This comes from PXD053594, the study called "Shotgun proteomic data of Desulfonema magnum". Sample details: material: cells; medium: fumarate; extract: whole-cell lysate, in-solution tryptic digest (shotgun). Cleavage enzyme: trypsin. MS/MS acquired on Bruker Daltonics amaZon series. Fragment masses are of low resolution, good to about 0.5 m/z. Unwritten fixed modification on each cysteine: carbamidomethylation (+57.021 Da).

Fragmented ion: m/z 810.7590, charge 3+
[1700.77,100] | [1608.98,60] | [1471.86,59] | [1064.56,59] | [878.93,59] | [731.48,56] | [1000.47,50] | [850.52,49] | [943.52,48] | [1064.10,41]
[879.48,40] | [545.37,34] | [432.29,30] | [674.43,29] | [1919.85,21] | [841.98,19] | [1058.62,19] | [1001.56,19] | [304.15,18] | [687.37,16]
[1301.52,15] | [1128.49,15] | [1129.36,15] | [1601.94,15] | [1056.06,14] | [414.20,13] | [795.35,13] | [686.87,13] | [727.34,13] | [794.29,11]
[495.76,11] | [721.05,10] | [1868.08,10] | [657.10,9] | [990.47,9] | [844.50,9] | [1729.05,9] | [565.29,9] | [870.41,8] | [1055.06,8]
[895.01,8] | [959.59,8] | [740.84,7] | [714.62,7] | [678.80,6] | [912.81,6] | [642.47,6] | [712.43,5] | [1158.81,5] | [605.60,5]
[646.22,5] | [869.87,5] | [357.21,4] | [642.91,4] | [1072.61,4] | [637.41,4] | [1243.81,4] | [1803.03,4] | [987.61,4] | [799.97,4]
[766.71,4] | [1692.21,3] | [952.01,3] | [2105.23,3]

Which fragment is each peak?
304.15 y2; 432.29 y3; 545.37 y4; 674.43 y5; 731.48 y6; 844.50 y7; 959.59 y8; 1058.62 y9; 565.29 y10(2+); 721.05 y13(2+); 895.01 y16(2+); 642.47 b6; 990.47 b9; 495.76 b9(2+); 686.87 b13(2+); 1471.86 b14; 794.29 b15(2+); 850.52 b16(2+); 878.93 b17(2+); 943.52 b18(2+); 1000.47 b19(2+); 1064.10 b20(2+); 414.20 y3-H2O; 869.87 b17-H2O(2+); 1868.08 b18-H2O; 1055.06 b20-H2O(2+); 1128.49 b21(2+) or y21-H2O(2+)

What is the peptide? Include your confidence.
* RMPSAVGYQPTLAVDLGELQER (prob. 0.99)

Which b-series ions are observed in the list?
b6, b9, b13, b14, b15, b16, b17, b18, b19 and b20.